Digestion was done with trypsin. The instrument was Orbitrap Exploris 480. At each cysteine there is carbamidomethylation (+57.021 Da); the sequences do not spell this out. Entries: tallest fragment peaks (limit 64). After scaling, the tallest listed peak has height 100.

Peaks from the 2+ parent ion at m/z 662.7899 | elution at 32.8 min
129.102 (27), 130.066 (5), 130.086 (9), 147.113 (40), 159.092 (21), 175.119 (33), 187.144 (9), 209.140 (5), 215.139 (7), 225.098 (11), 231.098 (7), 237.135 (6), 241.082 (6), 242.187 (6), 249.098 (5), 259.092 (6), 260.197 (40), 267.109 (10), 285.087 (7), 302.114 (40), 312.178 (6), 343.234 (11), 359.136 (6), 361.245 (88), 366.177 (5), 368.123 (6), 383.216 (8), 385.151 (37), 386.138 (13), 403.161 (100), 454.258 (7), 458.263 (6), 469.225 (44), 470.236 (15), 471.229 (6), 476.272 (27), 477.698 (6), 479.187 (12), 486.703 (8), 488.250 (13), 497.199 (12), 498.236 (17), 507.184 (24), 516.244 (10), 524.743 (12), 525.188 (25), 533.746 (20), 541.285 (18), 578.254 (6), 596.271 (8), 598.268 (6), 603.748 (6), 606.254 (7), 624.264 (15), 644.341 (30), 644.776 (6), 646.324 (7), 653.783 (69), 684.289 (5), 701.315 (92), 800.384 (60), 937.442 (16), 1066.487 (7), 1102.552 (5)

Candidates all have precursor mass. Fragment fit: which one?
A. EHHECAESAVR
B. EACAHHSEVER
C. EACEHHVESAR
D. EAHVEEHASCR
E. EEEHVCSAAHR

The answer is E.

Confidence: 99%
Fragment ions: 701.315 [y6]; 653.783 [p-H2O(2+)]; 800.384 [y7]; 469.225 [y8(2+)]; 175.119 [y1]; 507.184 [b4-H2O]; 533.746 [y9(2+)]; 541.285 [y5]; 937.442 [y8]; 624.264 [b5]; 524.743 [y9-H2O(2+)]; 267.109 [int(EH)]; 383.216 [y3]; 596.271 [a5]; 231.098 [a2]; 606.254 [b5-H2O]; 1066.487 [y9]; 259.092 [b2]; 598.268 [y10(2+)]; 237.135 [int(HV)]; 312.178 [y2]; 241.082 [b2-H2O]; 209.140 [int(HV-CO)]; 684.289 [y6-NH3]; 249.098 [int(EH-H2O)]; 366.177 [int(EHV)]